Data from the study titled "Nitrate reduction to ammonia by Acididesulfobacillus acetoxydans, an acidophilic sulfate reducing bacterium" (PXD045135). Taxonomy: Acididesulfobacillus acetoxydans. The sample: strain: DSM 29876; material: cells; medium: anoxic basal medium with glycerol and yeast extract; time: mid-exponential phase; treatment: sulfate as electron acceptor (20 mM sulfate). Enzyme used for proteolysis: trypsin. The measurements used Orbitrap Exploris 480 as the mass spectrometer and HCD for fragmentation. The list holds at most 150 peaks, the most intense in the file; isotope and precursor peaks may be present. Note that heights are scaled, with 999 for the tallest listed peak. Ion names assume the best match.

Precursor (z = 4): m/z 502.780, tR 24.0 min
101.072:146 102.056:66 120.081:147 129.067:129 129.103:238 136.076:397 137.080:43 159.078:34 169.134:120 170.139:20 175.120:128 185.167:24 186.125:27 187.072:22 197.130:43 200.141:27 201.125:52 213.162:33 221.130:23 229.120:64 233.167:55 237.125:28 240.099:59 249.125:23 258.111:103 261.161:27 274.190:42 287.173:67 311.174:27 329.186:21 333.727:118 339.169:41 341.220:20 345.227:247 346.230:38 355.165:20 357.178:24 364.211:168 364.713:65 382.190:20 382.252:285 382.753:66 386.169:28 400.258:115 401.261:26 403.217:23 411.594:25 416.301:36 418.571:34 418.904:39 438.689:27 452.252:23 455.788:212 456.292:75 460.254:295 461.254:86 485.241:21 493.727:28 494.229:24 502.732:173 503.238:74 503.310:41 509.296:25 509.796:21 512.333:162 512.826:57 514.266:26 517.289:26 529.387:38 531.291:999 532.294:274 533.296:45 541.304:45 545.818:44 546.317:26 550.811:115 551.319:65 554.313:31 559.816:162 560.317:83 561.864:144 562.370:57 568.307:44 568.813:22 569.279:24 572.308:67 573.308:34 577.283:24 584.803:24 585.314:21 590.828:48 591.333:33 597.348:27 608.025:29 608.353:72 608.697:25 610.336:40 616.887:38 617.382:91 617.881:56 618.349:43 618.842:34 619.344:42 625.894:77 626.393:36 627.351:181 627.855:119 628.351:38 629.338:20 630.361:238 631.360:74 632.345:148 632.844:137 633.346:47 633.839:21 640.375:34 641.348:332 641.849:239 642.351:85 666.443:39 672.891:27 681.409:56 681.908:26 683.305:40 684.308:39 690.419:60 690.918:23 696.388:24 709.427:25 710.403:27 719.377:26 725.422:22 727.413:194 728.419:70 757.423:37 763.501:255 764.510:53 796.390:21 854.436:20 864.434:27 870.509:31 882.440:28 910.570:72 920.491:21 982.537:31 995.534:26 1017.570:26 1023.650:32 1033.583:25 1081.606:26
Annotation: 531.291 = y5, 136.076 = Y immonium, 641.348 = b12^2, 460.254 = y4, 532.294 = y5 iso1, 345.227 = y3, 641.849 = b12^2 iso1, 630.361 = y6, 727.413 = y7, 364.211 = y7^2, 559.816 = b11^2, 632.345 = b12-H2O^2, 120.081 = F immonium, 632.844 = b12-H2O^2 iso1, 175.120 = y1, 169.134 = internal PV-CO, 550.811 = b11-H2O^2, 400.258 = b4, 461.254 = y4 iso1, 642.351 = b12^2 iso2, 560.317 = b11^2 iso1, 631.360 = y6 iso1, 728.419 = y7 iso1, 287.173 = b3, 572.308 = b6, 364.713 = y7^2 iso1, 233.167 = internal IF-CO, 633.346 = b12-H2O^2 iso2, 533.296 = y5 iso2, 197.130 = internal PV, 137.080 = Y immonium iso1, 274.190 = y2, 346.230 = y3 iso1, 757.423 = b8, 573.308 = b6 iso1, 159.078 = b2, 870.509 = b9, 186.125 = internal GK, 261.161 = internal IF, 401.261 = b4 iso1, 1017.570 = b10, 514.266 = y5-NH3, 509.296 = b10^2, 357.178 = internal VADA, 221.130 = internal FT-CO, 249.125 = internal FT, 187.072 = internal AD, 509.796 = b10^2 iso1, 170.139 = internal PV-CO iso1
Leading candidate: TGKIGDGKIFTYPVADAVR
Match confidence: 0.99
Modified residues: none
Monoisotopic mass: 2007.0789 Da
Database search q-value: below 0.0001
Protein: Nitrogen regulatory protein P-II (DEACI_2355, A0A8S0W3H4)
Location: 83-101
Taxon: Acididesulfobacillus acetoxydans
Neutral mass: 2007.091 Da
Likely co-fragmented peptide: GAEQVLFPHLIKR (3+, m/z 503.30): 129.067 = b2, 258.111 = b3, 386.169 = b4, 416.301 = y3, 485.241 = b5, 529.387 = y4, 666.443 = y5, 763.501 = y6, 910.570 = y7, 1023.650 = y8